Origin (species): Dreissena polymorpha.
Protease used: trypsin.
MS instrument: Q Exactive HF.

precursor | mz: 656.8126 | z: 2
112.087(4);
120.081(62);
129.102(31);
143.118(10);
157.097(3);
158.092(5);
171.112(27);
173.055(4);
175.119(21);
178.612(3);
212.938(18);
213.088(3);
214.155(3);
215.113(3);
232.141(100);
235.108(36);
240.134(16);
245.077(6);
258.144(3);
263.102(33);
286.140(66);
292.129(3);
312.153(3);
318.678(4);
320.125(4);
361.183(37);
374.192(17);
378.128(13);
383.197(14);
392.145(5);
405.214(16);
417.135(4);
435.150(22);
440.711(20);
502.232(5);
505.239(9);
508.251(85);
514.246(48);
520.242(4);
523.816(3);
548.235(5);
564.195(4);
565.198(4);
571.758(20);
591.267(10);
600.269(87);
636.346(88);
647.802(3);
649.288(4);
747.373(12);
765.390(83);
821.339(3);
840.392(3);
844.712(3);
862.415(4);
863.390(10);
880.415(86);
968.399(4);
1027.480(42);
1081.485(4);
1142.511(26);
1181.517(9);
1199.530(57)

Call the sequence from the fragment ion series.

Precursor m/z 656.8126 at 2+ works out to 1311.611 Da neutral mass.

y ladder as read from the C-terminus, with water plus a proton (19.018) as the base:
y1 175.119: +156.101 = R
y2 232.141: +57.022 = G
y3 361.183: +129.042 = E
y4 508.251: +147.068 = F
y5 636.346: +128.095 = K
y6 765.390: +129.044 = E
y7 880.415: +115.025 = D
y8 1027.480: +147.065 = F
y9 1142.511: +115.031 = D
y10 1199.530: +57.019 = G
MH+ - last y ion: 113.09 = L/I

b ions read from the N-terminal end; the starting point is a proton (1.007):
b2 171.112: +170.105 = a gap that fits A + V, or G + L/I (order open)
b3 286.140: +115.028 = D
b5 548.235: +262.095 = a gap that fits D + F, or M + M (order open)
b? 1081.485: +533.250 = a gap of unknown composition
Taking water and the last b ion from MH+ leaves 213.12 = a gap that fits G + R, or N + V (order open)

The spectrum is assigned to IGDFDEKFEGR, calculated mass 1311.610 Da. Caveat: nothing in these steps tells L from I.

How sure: 0.99
Annotation:
* 112.087 = R-NH3 immonium
* 120.081 = F immonium
* 143.118 = a2
* 158.092 = y1-NH3
* 171.112 = b2
* 173.055 = internal-GD
* 175.119 = y1
* 215.113 = y2-NH3
* 232.141 = y2
* 235.108 = internal-DF-CO
* 245.077 = internal-DE
* 258.144 = a3
* 263.102 = internal-DF
* 286.140 = b3
* 318.678 = y5++
* 320.125 = internal-GDF
* 361.183 = y3
* 374.192 = y6-H2O++
* 378.128 = internal-DFD
* 383.197 = y6++
* 392.145 = internal-FDE
* 405.214 = internal-EKF
* 435.150 = internal-GDFD
* 440.711 = y7++
* 505.239 = y8-H2O++
* 508.251 = y4
* 514.246 = y8++
* 520.242 = a5
* 548.235 = b5
* 571.758 = y9++
* 591.267 = y10-H2O++
* 600.269 = y10++
* 636.346 = y5
* 647.802 = precursor-H2O++
* 747.373 = y6-H2O
* 765.390 = y6
* 863.390 = y7-NH3
* 880.415 = y7
* 1027.480 = y8
* 1081.485 = b9
* 1142.511 = y9
* 1181.517 = y10-H2O
* 1199.530 = y10